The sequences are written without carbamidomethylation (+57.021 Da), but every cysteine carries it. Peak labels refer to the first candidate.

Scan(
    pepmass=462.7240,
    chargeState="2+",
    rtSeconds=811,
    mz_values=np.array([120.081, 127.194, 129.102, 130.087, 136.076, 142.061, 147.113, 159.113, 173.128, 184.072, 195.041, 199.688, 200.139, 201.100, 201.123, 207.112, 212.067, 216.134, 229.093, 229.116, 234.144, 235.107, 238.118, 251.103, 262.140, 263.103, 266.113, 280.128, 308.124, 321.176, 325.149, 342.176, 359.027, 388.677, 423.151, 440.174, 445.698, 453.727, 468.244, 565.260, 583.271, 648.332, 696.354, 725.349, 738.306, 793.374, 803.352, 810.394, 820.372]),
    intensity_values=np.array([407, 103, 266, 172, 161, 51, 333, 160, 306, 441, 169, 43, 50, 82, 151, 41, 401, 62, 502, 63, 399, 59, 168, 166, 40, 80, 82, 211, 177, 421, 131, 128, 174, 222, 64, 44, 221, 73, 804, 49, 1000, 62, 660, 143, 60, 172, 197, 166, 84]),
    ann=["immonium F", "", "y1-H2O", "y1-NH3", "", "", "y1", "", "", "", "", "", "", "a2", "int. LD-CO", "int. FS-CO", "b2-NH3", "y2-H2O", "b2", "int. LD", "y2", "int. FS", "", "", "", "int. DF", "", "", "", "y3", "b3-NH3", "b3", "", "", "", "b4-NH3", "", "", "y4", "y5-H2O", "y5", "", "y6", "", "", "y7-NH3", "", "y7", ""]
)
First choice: NNLDFSSK
Estimated probability: 99%
Cleavages seen: 7 of 7

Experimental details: Protease: trypsin. Fragmentation was done with HCD.